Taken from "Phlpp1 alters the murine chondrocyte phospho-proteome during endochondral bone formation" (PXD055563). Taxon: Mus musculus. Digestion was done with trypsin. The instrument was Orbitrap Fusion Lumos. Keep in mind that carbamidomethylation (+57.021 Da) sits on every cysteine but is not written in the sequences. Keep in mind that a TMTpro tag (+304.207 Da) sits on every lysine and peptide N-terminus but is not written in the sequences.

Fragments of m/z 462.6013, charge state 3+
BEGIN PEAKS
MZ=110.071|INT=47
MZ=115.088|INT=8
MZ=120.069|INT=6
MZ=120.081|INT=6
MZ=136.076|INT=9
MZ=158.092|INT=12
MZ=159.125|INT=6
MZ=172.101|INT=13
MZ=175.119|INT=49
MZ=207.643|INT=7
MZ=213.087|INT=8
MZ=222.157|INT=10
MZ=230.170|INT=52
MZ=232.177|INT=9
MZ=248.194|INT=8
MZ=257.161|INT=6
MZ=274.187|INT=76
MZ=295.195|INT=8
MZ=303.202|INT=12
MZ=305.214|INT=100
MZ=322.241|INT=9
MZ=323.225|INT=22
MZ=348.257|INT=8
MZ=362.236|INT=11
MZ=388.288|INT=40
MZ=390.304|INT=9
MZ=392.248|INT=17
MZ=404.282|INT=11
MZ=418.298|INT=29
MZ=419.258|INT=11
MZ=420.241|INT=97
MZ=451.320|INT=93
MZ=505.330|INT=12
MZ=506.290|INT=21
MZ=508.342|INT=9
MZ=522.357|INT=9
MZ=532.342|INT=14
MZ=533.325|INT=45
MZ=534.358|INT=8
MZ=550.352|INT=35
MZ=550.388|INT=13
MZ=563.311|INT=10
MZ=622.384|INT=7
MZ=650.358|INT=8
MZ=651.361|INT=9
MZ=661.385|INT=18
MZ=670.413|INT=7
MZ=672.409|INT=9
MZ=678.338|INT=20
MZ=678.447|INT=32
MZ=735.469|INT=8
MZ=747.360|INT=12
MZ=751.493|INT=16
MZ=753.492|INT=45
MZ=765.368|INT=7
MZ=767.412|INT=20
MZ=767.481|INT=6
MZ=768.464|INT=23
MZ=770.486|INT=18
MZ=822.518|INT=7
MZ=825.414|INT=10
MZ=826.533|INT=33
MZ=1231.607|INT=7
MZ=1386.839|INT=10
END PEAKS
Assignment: GGSGDSAVK [probable]
Modifications: only the fixed ones
Matched intensity: 23%
Cleavages seen: 8 of 8
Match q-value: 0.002
Order taken from the database: none
Annotated peaks: tag ion 305.214, b1 362.236, b2 419.258, y1 451.320, b3 506.290, y2 550.388, b4 563.311, b5 678.338, b6-H2O 747.360, b6 765.368